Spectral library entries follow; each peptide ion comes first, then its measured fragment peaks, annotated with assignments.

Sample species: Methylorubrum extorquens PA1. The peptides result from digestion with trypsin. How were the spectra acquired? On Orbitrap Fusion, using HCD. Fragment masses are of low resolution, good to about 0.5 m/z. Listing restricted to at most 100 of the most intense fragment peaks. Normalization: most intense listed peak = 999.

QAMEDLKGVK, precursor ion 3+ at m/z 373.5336
110.26	35	?
120.17	122	?
127.31	123	?
129.13	880	y1-H2O
130.14	354	?
136.14	55	?
147.18	289	y1
154.07	77	?
155.02	385	?
155.87	35	?
157.05	52	?
158.12	63	?
169.17	38	?
172.13	37	a2
175.11	126	?
180.98	39	?
182.11	222	b2-H2O or y5^3
183.14	161	?
188.04	83	?
197.14	53	?
200.19	49	b2
201.10	46	?
215.13	54	?
216.19	45	?
219.55	34	?
226.17	40	?
227.09	42	?
233.03	99	?
242.12	59	?
243.19	35	?
246.11	77	y2
253.09	69	?
256.66	43	?
261.13	43	?
262.08	73	?
264.10	43	?
267.06	85	?
268.12	41	?
269.05	116	?
270.05	56	?
271.08	137	?
272.82	291	y5^2
284.19	45	?
284.99	268	?
285.97	209	?
286.95	999	?
288.10	218	?
289.05	48	?
290.23	41	?
297.07	57	?
303.11	422	y3 or a3
304.04	133	?
313.23	141	?
314.07	104	?
315.22	53	?
330.08	99	y6^2
330.74	48	?
340.07	140	?
341.04	46	?
348.87	65	?
351.90	41	?
355.02	226	?
355.96	173	?
356.94	835	?
358.03	211	?
367.58	61	?
376.31	104	?
377.29	39	?
385.91	383	y7-H2O^2
398.16	38	?
409.30	52	?
413.10	59	?
414.20	129	y4-NH3
415.08	36	y4-NH3 iso1
416.44	59	?
419.39	42	?
428.77	79	?
431.28	202	y4
432.39	78	y4 iso1
442.19	121	b4-H2O
443.12	113	?
447.55	54	?
460.08	75	?
460.84	42	?
487.10	49	?
490.33	41	?
496.44	41	?
513.43	41	?
544.29	117	y5
557.23	290	b5-H2O
558.14	71	b5-H2O iso1
624.50	43	?
642.34	41	?
643.30	42	?
659.45	106	y6
660.54	95	?
670.27	51	?
770.45	40	?
788.58	123	y7
789.62	75	y7 iso1
Est. probability: 99%